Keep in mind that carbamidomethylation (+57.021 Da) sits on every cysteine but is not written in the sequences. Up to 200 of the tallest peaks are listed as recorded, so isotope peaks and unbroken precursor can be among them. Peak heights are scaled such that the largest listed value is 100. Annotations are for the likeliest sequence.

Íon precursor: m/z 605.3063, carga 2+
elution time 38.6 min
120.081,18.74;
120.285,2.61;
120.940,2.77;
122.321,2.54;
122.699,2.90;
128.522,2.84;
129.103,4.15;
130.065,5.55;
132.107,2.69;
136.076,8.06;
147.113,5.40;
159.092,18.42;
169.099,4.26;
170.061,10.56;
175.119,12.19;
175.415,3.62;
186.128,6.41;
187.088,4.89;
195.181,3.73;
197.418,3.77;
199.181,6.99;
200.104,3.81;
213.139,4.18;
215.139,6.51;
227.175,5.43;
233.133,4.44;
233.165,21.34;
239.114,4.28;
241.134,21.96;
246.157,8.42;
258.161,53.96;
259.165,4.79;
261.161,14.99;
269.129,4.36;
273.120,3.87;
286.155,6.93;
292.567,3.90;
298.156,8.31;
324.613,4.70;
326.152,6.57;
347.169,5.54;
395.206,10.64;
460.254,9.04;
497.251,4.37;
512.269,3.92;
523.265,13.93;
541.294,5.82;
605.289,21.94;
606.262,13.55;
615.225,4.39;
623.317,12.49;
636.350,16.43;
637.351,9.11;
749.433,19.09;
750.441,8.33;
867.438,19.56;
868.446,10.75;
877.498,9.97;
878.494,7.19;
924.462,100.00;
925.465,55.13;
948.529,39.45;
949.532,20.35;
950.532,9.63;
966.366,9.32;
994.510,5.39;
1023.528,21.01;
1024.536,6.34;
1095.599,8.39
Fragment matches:
| m/z | ion |
|---|---|
| 175.119 | y1 |
| 347.169 | y3 |
| 460.254 | y4 |
| 623.317 | y5 |
| 867.438 | y7 |
| 924.462 | y8 |
| 1023.528 | y9 |
| 512.269 | y9(2+) |
| 286.155 | b2 |
| 273.120 | y2-NH3 |
| 258.161 | a2 |
| 120.081 | F immonium |
| 136.076 | Y immonium |
| 159.092 | W immonium |
| 259.165 | a2 13C |
| 868.446 | y7 13C |
| 925.465 | y8 13C |
| 1024.536 | y9 13C |
Match: WVGPFYIGDR
ID confidence: 0.99
Modified residues: none | Theoretical neutral mass: 1208.5978 Da | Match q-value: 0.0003 | Protein's organism: Homo sapiens | Neutral mass: 1208.598 Da | Residues whose order the peaks leave open: P4-F5, G8-D9

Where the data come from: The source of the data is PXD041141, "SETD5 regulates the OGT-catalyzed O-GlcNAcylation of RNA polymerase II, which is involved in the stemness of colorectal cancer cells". Sample origin: Homo sapiens. Sample details: strain: HEK293T; material: cells, anti-FLAG immunoprecipitate (SETD5 gel band); genotype: Flag-SETD5 and OGT overexpression; treatment: Thiamet-G (OGA inhibitor); extract: anti-FLAG immunoprecipitation, in-gel tryptic digest. Peptides were produced with trypsin as the protease. Which instrument and fragmentation? Orbitrap Fusion Lumos and HCD.